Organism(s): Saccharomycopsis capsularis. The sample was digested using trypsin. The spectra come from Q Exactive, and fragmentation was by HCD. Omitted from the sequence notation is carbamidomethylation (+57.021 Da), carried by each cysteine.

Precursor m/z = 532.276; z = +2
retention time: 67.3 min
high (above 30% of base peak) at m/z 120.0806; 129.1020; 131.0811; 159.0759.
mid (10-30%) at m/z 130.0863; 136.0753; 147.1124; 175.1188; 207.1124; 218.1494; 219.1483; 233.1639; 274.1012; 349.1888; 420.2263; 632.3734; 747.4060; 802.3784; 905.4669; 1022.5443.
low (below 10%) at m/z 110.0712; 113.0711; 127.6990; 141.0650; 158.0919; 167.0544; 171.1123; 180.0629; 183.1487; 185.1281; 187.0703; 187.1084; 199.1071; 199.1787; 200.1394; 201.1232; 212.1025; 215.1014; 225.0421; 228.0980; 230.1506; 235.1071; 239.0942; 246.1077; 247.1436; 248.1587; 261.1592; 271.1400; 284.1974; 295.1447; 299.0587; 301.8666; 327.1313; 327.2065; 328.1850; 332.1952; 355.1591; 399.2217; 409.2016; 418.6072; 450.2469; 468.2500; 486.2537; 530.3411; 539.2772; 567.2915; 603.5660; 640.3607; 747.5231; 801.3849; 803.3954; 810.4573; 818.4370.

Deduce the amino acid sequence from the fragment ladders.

Precursor at m/z 532.276 and 2+, hence neutral mass 1062.537 Da.

Series: y; read from: C-terminus; start: water plus a proton (19.018):
y1 147.1124: +128.0946 = K
y2 218.1494: +71.0370 = A
y3 349.1888: +131.0394 = M
y4 420.2263: +71.0375 = A
y6 632.3734: +212.1471 = a gap (could be L/I + V, in either order)
y7 747.4060: +115.0326 = D
y8 818.4370: +71.0310 = A
y9 905.4669: +87.0299 = S
How far from the last y ion to MH+? 158.08 = a gap (could be A + S, or G + T, in either order)

b series (read from the N-terminus; start 1.007, a proton):
b2 159.0759: +158.0686 = a gap (could be A + S, or G + T, in either order)
b3 246.1077: +87.0318 = S

Together the steps give [158.0686]SAD[212.1471]AMAK, with each open stretch written as its mass.

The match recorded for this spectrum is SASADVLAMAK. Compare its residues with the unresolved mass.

- SA: calculated 158.069, observed 158.0686
- VL: calculated 212.152, observed 212.1471
The whole peptide comes to 1062.538 Da, against 1062.537 measured.

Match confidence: 0.99
What each peak is: 129.1020 [y1-H2O+] | 130.0863 [y1-NH3+] | 131.0811 [a2+] | 141.0650 [b2-H2O+] | 147.1124 [y1+] | 159.0759 [b2+] | 185.1281 [internal LA] | 187.0703 [internal AD] | 187.1084 [internal DV-CO] | 200.1394 [y2-H2O+] | 201.1232 [y2-NH3+] | 215.1014 [internal DV] | 218.1494 [y2+] | 228.0980 [b3-H2O+] | 246.1077 [b3+] | 274.1012 [internal SAD] | 284.1974 [internal VLA] | 328.1850 [internal DVL] | 349.1888 [y3+] | 399.2217 [internal ADVL] | 420.2263 [y4+] | 632.3734 [y6+] | 747.4060 [y7+] | 818.4370 [y8+] | 905.4669 [y9+]